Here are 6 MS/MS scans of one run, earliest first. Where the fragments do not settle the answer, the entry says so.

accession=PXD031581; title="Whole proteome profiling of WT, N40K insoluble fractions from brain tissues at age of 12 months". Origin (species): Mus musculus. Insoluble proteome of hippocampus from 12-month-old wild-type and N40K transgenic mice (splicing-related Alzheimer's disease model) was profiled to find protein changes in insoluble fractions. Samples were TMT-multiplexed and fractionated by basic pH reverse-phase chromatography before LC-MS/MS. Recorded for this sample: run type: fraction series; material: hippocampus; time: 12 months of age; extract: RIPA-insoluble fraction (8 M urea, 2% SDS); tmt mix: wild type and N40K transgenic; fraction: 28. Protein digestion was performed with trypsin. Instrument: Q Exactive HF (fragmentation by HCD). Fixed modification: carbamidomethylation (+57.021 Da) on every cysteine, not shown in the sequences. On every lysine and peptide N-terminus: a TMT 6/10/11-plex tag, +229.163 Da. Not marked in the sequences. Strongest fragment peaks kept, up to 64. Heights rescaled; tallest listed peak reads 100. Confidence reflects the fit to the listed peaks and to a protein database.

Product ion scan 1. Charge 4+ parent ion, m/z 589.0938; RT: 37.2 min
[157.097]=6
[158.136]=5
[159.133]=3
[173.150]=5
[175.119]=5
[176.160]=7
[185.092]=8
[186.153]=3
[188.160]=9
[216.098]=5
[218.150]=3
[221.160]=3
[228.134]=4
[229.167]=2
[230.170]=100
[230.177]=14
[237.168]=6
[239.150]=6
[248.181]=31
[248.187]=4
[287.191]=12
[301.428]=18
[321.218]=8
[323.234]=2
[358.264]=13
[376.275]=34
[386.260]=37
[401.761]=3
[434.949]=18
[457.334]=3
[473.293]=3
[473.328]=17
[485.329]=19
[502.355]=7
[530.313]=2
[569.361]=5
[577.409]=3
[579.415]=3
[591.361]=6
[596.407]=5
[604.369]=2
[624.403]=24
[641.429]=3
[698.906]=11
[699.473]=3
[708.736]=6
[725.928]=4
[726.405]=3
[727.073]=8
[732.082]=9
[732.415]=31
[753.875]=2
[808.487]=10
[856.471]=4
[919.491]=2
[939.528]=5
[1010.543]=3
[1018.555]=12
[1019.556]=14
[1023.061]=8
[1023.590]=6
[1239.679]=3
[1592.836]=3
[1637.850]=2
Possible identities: {"GVVRPSMSQCSSLKK selected as M+2": 0.60, "GVVRPSMSQ(+0.98)CSSLKK selected as M+1": 0.10}
Either deamidation, or the instrument picked a heavier isotope.
Peaks accounted for for the first candidate: 230.170 is intact tag | 287.191 is b_1 | 321.218 is b_4++ | 358.264 is a_2 | 376.275 is y_1 | 386.260 is b_2 | 457.334 is a_3 | 485.329 is b_3 | 624.403 is b_4-NH3 | 641.429 is b_4 | 808.487 is b_6-NH3 | 939.528 is b_7-NH3

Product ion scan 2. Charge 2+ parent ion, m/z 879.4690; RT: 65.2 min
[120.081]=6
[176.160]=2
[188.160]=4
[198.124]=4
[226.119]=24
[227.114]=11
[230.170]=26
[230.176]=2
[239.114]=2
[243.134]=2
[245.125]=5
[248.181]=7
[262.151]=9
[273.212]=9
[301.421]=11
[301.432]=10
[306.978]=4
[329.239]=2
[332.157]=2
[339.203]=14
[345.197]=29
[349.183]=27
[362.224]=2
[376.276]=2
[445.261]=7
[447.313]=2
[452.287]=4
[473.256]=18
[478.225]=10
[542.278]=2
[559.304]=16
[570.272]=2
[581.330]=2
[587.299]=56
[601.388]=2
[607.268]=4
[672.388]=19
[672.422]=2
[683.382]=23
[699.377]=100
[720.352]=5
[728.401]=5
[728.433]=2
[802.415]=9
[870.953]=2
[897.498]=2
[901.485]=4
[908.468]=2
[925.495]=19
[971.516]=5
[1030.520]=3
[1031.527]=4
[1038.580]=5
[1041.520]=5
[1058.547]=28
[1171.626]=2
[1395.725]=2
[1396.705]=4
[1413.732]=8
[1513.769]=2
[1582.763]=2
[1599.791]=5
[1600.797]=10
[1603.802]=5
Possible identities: {"DQNLPQILEESRS": 0.99}
Molecular formula: C71[13C]4H125N20[15N]O27; Bonds covered: 10 of 12; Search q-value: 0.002; Species: Mus musculus; Peptide ends: one end was not made by the enzyme
Peaks accounted for: 198.124 is internal PQ-CO | 226.119 is internal PQ | 230.170 is intact tag | 243.134 is internal LE | 245.125 is y_2-NH3 | 262.151 is y_2 | 332.157 is y_3-NH3 | 339.203 is internal LPQ | 345.197 is b_1 | 349.183 is y_3 | 445.261 is a_2 | 452.287 is internal LPQI | 473.256 is b_2 | 478.225 is y_4 | 559.304 is a_3 | 570.272 is b_3-NH3 | 581.330 is internal PQILE | 587.299 is b_3 | 607.268 is y_5 | 720.352 is y_6 | 870.953 is precursor-NH3++ | 897.498 is a_6 | 908.468 is b_6-NH3 | 925.495 is b_6 | 1038.580 is b_7 | 1041.520 is y_9-NH3 | 1058.547 is y_9 | 1171.626 is y_10 | 1395.725 is y_12-H2O | 1396.705 is y_12-NH3 | 1413.732 is y_12

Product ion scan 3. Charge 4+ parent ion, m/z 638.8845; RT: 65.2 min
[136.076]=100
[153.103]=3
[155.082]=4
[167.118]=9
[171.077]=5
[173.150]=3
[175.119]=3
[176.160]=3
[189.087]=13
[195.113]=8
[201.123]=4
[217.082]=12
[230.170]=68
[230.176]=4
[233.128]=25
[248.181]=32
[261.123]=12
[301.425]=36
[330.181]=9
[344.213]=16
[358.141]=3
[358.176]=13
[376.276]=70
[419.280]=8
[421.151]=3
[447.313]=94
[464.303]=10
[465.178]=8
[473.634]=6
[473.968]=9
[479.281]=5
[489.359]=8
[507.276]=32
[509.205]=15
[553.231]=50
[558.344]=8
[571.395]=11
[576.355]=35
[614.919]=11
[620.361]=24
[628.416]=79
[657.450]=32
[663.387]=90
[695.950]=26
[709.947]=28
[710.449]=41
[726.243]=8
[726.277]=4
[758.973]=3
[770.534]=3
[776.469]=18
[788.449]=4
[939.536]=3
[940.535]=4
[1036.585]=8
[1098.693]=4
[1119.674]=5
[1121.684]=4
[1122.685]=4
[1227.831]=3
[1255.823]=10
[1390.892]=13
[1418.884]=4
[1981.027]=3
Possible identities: {"RVKVTVNYPPYISEAK selected as M+1": 0.99}
Molecular formula: C110[13C]12H198N25[15N]3O30; Bonds covered: 10 of 15; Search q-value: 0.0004; Species: Mus musculus
Peaks accounted for: 136.076 is immonium Y | 167.118 is internal PP-CO | 189.087 is internal SE-CO | 195.113 is internal PP | 201.123 is internal VT | 217.082 is internal SE | 230.170 is intact tag | 233.128 is internal YP-CO | 261.123 is internal YP | 358.176 is internal YPP | 376.276 is y_1 | 419.280 is b_7+++ | 447.313 is y_2 | 473.634 is b_8+++ | 473.968 is b_8+++ 13C | 558.344 is y_3-H2O | 571.395 is b_6++ | 576.355 is y_3 | 628.416 is b_7++ | 657.450 is internal VKVT | 663.387 is y_4 | 709.947 is b_8++ | 710.449 is b_8++ 13C | 776.469 is y_5 | 939.536 is y_6 | 940.535 is y_6 13C | 1036.585 is y_7 | 1227.831 is a_7 | 1255.823 is b_7 | 1390.892 is a_8 | 1418.884 is b_8

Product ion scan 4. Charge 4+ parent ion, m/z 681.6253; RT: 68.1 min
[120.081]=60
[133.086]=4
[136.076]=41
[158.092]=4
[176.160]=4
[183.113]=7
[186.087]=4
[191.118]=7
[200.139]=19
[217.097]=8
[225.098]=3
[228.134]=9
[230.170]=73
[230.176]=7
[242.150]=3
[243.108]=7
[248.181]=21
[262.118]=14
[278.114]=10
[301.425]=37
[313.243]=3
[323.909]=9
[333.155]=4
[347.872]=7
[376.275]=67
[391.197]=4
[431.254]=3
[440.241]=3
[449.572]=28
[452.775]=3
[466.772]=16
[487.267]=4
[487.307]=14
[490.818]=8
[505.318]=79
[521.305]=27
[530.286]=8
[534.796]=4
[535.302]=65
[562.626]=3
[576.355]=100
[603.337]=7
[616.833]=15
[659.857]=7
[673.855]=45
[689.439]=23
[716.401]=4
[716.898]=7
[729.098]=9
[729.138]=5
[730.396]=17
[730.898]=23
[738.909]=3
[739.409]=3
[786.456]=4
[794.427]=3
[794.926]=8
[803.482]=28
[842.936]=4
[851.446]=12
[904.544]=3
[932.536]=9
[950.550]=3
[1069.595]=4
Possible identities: {"KCNAHYNLQNAFNLAEK selected as M+1": 0.99}
Molecular formula: C112[13C]12H195N30[15N]3O33S; Bonds covered: 14 of 16; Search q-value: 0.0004; Species: Mus musculus
Peaks accounted for: 120.081 is immonium F | 136.076 is immonium Y | 158.092 is internal NA-CO | 186.087 is internal NA | 200.139 is internal NL-CO | 228.134 is internal NL | 230.170 is intact tag | 242.150 is internal LQ | 243.108 is internal QN | 262.118 is internal FN | 278.114 is internal YN | 333.155 is internal NAF | 376.275 is y_1 | 391.197 is internal YNL | 431.254 is b_3++ | 449.572 is b_7+++ | 466.772 is b_4++ | 487.267 is b_8+++ | 487.307 is y_2-H2O | 505.318 is y_2 | 535.302 is b_5++ | 576.355 is y_3 | 616.833 is b_6++ | 673.855 is b_7++ | 689.439 is y_4 | 730.396 is b_8++ | 730.898 is b_8++ 13C | 786.456 is y_5-NH3 | 794.427 is b_9++ | 794.926 is b_9++ 13C | 803.482 is y_5 | 842.936 is b_10-NH3++ | 851.446 is b_10++ | 904.544 is a_4 | 932.536 is b_4 | 950.550 is y_6 | 1069.595 is b_5

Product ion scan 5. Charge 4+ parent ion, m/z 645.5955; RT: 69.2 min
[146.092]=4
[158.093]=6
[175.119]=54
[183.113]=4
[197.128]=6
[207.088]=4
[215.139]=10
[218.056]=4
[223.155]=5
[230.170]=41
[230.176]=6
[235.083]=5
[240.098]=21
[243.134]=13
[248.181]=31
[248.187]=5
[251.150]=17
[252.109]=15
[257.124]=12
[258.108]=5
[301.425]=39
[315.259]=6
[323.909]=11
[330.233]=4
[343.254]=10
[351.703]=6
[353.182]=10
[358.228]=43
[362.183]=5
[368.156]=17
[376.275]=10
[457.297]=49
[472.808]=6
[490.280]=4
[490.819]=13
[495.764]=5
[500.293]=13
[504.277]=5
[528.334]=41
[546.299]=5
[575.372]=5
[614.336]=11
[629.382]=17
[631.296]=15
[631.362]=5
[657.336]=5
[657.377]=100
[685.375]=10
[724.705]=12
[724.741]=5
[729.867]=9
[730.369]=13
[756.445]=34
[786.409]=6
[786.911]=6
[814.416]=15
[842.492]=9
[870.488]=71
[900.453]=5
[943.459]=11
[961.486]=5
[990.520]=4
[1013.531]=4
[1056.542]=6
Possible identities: {"QVAEVNHLEQQLEEANSVRR selected as M+1": 0.99}
Molecular formula: C105[13C]4H181N34[15N]O37; Bonds covered: 11 of 19; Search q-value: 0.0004; Species: Mus musculus
Peaks accounted for: 158.093 is y_1-NH3 | 175.119 is y_1 | 215.139 is internal LE-CO | 223.155 is internal HL-CO | 230.170 is intact tag | 240.098 is internal EQ-H2O | 243.134 is internal LE | 251.150 is internal HL | 252.109 is internal NH | 257.124 is internal QQ | 258.108 is internal EQ | 330.233 is a_1 | 351.703 is y_6++ | 358.228 is b_1 | 457.297 is b_2 | 495.764 is b_7-NH3++ | 500.293 is y_4-NH3 | 504.277 is b_7++ | 528.334 is b_3 | 614.336 is y_5-NH3 | 629.382 is a_4 | 631.362 is y_5 | 657.377 is b_4 | 685.375 is y_6-NH3 | 729.867 is y_12++ | 730.369 is y_12++ 13C | 756.445 is b_5 | 786.409 is y_13++ | 786.911 is y_13++ 13C | 814.416 is y_7-NH3 | 842.492 is a_6 | 870.488 is b_6 | 943.459 is y_8-NH3 | 961.486 is y_16++ | 990.520 is b_7-NH3 | 1056.542 is y_9-NH3

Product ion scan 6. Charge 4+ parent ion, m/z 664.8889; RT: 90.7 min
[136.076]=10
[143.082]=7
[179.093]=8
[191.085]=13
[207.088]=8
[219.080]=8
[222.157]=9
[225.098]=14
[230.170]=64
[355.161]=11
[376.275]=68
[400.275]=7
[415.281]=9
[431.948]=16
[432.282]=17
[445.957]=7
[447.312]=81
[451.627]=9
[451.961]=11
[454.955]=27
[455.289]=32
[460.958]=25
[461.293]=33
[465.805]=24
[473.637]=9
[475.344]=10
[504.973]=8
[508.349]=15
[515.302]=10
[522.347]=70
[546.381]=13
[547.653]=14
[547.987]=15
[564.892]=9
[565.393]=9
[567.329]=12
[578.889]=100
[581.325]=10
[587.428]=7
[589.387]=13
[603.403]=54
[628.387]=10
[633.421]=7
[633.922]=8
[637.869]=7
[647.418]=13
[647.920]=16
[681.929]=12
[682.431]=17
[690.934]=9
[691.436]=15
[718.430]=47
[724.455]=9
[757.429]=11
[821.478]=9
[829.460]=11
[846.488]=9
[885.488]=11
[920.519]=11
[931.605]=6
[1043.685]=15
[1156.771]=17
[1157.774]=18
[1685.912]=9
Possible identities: {"KLETLLHSMEVAQN(+0.98)GVAK": 0.99}
Molecular formula: C109[13C]12H205N26[15N]3O34S; Bonds covered: 14 of 17; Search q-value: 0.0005; Species: Mus musculus
Peaks accounted for: 191.085 is internal SM-CO | 207.088 is internal HS-H2O | 219.080 is internal SM | 225.098 is internal HS | 230.170 is intact tag | 376.275 is y_1 | 415.281 is b_3++ | 431.948 is b_7+++ | 432.282 is b_7+++ 13C | 447.312 is y_2 | 460.958 is b_8+++ | 461.293 is b_8+++ 13C | 465.805 is b_4++ | 522.347 is b_5++ | 546.381 is y_3 | 547.653 is b_10+++ | 547.987 is b_10+++ 13C | 578.889 is b_6++ | 587.428 is b_1 | 603.403 is y_4 | 647.418 is b_7++ | 647.920 is b_7++ 13C | 681.929 is b_8-H2O++ | 682.431 is b_8-H2O++ 13C | 690.934 is b_8++ | 691.436 is b_8++ 13C | 718.430 is y_5 | 829.460 is y_6-NH3 | 846.488 is y_6 | 1043.685 is b_5 | 1156.771 is b_6 | 1157.774 is b_6 13C